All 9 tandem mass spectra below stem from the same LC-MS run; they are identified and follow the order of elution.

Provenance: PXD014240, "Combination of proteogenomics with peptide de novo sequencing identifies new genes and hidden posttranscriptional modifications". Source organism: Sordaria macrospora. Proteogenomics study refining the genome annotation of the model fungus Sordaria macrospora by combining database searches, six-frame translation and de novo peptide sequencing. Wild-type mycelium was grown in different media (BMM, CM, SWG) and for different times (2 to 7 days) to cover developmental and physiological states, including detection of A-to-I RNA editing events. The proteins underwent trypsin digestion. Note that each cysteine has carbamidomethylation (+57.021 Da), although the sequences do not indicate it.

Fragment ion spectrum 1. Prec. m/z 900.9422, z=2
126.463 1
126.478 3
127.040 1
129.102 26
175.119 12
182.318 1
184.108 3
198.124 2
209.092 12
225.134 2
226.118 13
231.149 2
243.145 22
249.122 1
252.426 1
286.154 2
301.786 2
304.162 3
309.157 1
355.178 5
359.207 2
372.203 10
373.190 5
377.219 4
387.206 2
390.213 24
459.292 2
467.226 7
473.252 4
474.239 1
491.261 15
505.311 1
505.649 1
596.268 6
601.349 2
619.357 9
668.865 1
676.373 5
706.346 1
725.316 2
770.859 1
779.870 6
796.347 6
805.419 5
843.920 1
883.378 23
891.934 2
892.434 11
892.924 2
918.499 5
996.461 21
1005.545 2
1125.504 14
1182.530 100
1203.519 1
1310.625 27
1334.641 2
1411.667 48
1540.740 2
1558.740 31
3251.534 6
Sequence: NKFTKGEISAEEYER
Match confidence: 0.99
Explained peaks:
y1	175.119
b2-18	225.134
b2-17	226.118
b2	243.145
internal FT	249.122
y2-18	286.154
y2	304.162
internal KFT-18	359.207
b3-18	372.203
b3-17	373.190
internal KFT	377.219
b3	390.213
y3	467.226
b4-18	473.252
b4-17	474.239
b4	491.261
internal KFTK	505.311
y4	596.268
b5-18	601.349
b5	619.357
b6	676.373
y12^2+	706.346
y5	725.316
y13-18^2+	770.859
y13^2+	779.870
y6	796.347
b7	805.419
y14^2+	843.920
y7	883.378
prec-18^2+	891.934
prec-17^2+	892.434
b8	918.499
y8	996.461
b9	1005.545
y9	1125.504
y10	1182.530
y11	1310.625
b12	1334.641
y12	1411.667
y13-18	1540.740
y13	1558.740

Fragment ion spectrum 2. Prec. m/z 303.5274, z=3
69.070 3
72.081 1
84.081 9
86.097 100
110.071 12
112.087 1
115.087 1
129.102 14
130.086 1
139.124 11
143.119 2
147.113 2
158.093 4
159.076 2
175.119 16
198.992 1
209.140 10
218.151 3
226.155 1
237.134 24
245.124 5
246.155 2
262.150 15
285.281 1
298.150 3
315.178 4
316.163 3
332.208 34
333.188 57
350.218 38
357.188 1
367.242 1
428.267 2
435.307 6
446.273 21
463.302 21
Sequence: HVLILASR
Match confidence: 0.99
Explained peaks:
Imm-V	72.081
Imm-L/I	86.097
Imm-H	110.071
Imm-R-17	112.087
y1-17	158.093
internal AS	159.076
y1	175.119
a2	209.140
b2	237.134
y2-17	245.124
y2	262.150
y3-18	315.178
y3-17	316.163
b3-18	332.208
y3	333.188
b3	350.218
a4	435.307
y4	446.273
b4	463.302

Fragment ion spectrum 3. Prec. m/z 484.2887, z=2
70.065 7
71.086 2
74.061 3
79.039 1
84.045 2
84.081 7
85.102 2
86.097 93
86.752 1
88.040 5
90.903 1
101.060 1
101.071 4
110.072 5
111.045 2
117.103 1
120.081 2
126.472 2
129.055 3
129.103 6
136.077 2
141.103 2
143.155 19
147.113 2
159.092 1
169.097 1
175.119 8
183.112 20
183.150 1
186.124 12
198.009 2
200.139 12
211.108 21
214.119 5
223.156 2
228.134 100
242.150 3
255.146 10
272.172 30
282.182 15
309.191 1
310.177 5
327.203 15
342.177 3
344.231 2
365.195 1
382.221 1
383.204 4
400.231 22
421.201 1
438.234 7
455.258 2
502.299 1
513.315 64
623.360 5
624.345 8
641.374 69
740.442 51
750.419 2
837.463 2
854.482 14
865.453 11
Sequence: LNVQIQPR
Match confidence: 0.99
Explained peaks:
Imm-P	70.065
Imm-Q-17	84.045
Imm-L/I	86.097
Imm-Q	101.071
y1	175.119
internal NV-28	186.124
a2	200.139
b2-17	211.108
internal NV	214.119
b2	228.134
internal QI	242.150
y2-17	255.146
y2	272.172
b3-18	309.191
b3-17	310.177
b3	327.203
internal NVQ	342.177
y3-18	382.221
y3-17	383.204
y3	400.231
b4-17	438.234
b4	455.258
y4	513.315
y5-17	624.345
y5	641.374
y6	740.442
y7-17	837.463
y7	854.482

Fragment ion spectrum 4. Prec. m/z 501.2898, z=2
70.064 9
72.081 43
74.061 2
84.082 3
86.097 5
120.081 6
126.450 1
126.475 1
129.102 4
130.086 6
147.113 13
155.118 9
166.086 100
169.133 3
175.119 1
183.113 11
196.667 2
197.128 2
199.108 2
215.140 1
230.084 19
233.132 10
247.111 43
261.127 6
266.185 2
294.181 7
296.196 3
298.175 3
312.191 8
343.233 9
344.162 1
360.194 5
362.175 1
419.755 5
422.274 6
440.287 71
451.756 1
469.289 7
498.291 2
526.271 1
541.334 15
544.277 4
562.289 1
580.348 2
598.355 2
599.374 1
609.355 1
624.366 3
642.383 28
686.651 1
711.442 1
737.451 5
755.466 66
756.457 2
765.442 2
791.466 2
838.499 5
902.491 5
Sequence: VM[+15.9949]LTTPPVK
Match confidence: 0.99
Explained peaks:
Imm-P	70.064
Imm-V	72.081
Imm-T	74.061
Imm-K-17	84.082
Imm-L/I	86.097
y1-18	129.102
y1-17	130.086
y1	147.113
internal PV-28	169.133
b2-64	183.113
internal PV	197.128
internal TP	199.108
internal LT	215.140
internal M[+15.9949]L-28	233.132
b2	247.111
internal M[+15.9949]L	261.127
internal PPV	294.181
b3-64	296.196
y3	343.233
internal M[+15.9949]LT-18	344.162
b3	360.194
internal M[+15.9949]LT	362.175
y8-64^2+	419.755
y4-18	422.274
y4	440.287
y8^2+	451.756
prec-64^2+	469.289
b5-64	498.291
y5	541.334
b5-18	544.277
b5	562.289
y6-18	624.366
y6	642.383
y7-18	737.451
y7	755.466
b8-64	791.466
y8-64	838.499

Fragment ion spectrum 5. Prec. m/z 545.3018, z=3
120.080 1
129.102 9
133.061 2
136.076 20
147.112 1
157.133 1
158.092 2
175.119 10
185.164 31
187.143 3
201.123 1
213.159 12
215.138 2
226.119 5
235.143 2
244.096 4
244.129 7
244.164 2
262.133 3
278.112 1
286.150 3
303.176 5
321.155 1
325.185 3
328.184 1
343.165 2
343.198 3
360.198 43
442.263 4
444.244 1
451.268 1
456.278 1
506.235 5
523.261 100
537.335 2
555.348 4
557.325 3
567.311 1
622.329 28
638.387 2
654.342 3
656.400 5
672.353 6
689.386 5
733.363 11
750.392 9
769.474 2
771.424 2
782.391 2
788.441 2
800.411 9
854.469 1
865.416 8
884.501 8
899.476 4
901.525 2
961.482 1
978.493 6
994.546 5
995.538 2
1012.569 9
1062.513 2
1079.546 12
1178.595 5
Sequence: IVDKVTLDQVYGGAR
Match confidence: 0.99
Explained peaks:
Imm-Y	136.076
y1-17	158.092
y1	175.119
a2	185.164
internal TL-28	187.143
internal VT	201.123
b2	213.159
internal TL	215.138
internal DK	244.129
y5^2+	262.133
internal YGG	278.112
y3-17	286.150
y3	303.176
b3	328.184
internal VDK	343.198
y4	360.198
internal VDKV	442.263
internal DKVT	444.244
b4	456.278
y5-17	506.235
y5	523.261
b5-18	537.335
b5	555.348
y6	622.329
b6-18	638.387
b6	656.400
y7-17	733.363
y7	750.392
b7	769.474
y8	865.416
b8	884.501
y9-17	961.482
y9	978.493
b9-18	994.546
b9-17	995.538
b9	1012.569
y10-17	1062.513
y10	1079.546
y11	1178.595

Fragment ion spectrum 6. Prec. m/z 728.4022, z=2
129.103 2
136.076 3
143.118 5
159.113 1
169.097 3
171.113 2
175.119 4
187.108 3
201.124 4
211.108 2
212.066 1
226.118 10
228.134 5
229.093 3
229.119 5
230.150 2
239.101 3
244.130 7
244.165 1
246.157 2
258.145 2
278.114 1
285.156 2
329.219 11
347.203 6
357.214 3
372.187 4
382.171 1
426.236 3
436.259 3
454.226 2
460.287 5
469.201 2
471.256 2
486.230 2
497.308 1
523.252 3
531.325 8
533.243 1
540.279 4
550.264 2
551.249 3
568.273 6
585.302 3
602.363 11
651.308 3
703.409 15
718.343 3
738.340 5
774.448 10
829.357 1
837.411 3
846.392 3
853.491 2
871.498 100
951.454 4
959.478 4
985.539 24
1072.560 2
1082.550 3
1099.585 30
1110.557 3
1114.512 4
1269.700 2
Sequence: VSGINNPATAALTAR
Match confidence: 0.99
Explained peaks:
internal GI-28	143.118
a2	159.113
b2-18	169.097
internal GI	171.113
y1	175.119
b2	187.108
b3-18	226.118
internal IN	228.134
internal NN	229.093
b3	244.130
y2	246.157
internal SGI	258.145
internal GIN	285.156
a4	329.219
y3	347.203
b4	357.214
internal SGIN	372.187
y9^2+	436.259
b5-17	454.226
y4	460.287
b5	471.256
y5	531.325
b6-17	568.273
b6	585.302
y6	602.363
y7	703.409
y8	774.448
b9-17	837.411
y9-18	853.491
y9	871.498
y10	985.539
y11-17	1082.550
y11	1099.585
y13	1269.700

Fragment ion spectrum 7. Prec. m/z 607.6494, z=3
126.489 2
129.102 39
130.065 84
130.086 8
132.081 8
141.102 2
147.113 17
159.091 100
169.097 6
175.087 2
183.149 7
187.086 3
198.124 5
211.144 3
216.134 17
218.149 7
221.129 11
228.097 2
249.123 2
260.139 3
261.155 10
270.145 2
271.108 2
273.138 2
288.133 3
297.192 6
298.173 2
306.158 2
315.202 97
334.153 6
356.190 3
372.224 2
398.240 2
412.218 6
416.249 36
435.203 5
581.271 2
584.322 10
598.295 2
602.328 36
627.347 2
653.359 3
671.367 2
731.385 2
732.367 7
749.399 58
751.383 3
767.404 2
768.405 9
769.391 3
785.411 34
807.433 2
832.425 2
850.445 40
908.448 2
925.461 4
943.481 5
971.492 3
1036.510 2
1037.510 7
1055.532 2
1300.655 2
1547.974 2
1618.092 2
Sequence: GTSKPLSNWTFWTPAK
Match confidence: 0.99
Explained peaks:
y1-18	129.102
y1-17	130.086
internal PA-28	141.102
y1	147.113
Imm-W	159.091
internal PA	169.097
internal PL-28	183.149
internal SK-18	198.124
internal PL	211.144
internal SK	216.134
y2	218.149
internal TF-28	221.129
b3-18	228.097
internal TF	249.123
internal WT-28	260.139
internal TPA	270.145
internal WT	288.133
y3-18	297.192
y3-17	298.173
internal FW-28	306.158
y3	315.202
internal FW	334.153
b4-18	356.190
y4-18	398.240
internal PLSN	412.218
y4	416.249
internal WTF	435.203
y5-18	584.322
internal PLSNW	598.295
y5	602.328
b7-18	653.359
b7	671.367
y6-18	731.385
y6-17	732.367
y6	749.399
b8-18	767.404
b8	785.411
y7-18	832.425
y7	850.445
b9	971.492
y8	1036.510

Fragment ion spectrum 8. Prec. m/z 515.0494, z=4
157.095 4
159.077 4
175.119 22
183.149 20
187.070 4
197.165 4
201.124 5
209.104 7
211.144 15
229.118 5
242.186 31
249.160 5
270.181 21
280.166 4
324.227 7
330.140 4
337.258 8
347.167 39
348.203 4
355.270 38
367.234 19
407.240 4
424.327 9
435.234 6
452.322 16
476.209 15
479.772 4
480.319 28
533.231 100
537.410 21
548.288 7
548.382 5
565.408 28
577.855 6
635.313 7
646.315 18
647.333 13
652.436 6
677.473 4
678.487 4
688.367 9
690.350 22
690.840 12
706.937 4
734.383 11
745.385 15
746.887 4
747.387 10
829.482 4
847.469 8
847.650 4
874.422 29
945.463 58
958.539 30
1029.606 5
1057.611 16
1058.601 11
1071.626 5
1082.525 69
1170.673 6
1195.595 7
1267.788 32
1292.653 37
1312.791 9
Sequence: IKIPIISPLHAEVLGEGDR
Match confidence: 0.99
Explained peaks:
internal GE-28	159.077
y1	175.119
internal IP-28	183.149
internal GE	187.070
internal IS	201.124
internal HA	209.104
internal IP	211.144
internal EV	229.118
b2	242.186
internal VLG	270.181
internal IPI	324.227
y3-17	330.140
b3-18	337.258
y3	347.167
internal PLH	348.203
b3	355.270
a4	424.327
internal SPLH	435.234
b4	452.322
y4	476.209
y5	533.231
a5	537.410
b5-17	548.382
b5	565.408
y6	646.315
b6	678.487
y13^2+	690.350
y7	745.385
y14^2+	746.887
y8	874.422
y9	945.463
y10	1082.525
y11	1195.595
y12	1292.653
b12	1312.791

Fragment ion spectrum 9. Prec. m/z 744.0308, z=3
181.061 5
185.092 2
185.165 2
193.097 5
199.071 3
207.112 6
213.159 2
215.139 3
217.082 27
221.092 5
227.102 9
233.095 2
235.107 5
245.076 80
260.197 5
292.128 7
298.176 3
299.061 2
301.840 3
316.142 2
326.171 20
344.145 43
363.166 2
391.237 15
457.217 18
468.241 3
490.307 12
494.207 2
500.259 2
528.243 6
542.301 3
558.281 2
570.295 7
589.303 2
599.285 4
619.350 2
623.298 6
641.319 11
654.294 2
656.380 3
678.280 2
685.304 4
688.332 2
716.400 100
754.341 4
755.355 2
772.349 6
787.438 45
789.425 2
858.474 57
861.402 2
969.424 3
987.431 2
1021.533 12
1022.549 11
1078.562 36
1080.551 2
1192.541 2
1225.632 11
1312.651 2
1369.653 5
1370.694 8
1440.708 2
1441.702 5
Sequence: DEVLTTMAGSFGYAAPEVMLK
Match confidence: 0.99
Explained peaks:
internal VL-28	185.165
internal GY-28	193.097
internal SF-28	207.112
internal VL	213.159
internal LT	215.139
a2	217.082
internal GY	221.092
internal PE	227.102
internal TM	233.095
internal SF	235.107
b2	245.076
y2	260.197
internal GSF	292.128
internal PEV	326.171
b3	344.145
internal AGSF	363.166
y3	391.237
y4	490.307
b5	558.281
internal PEVML	570.295
y5	619.350
b6-18	641.319
y6	716.400
b7-18	772.349
y7	787.438
y8	858.474
b8	861.402
y9	1021.533
y10	1078.562
y11	1225.632
y12	1312.651
y14	1440.708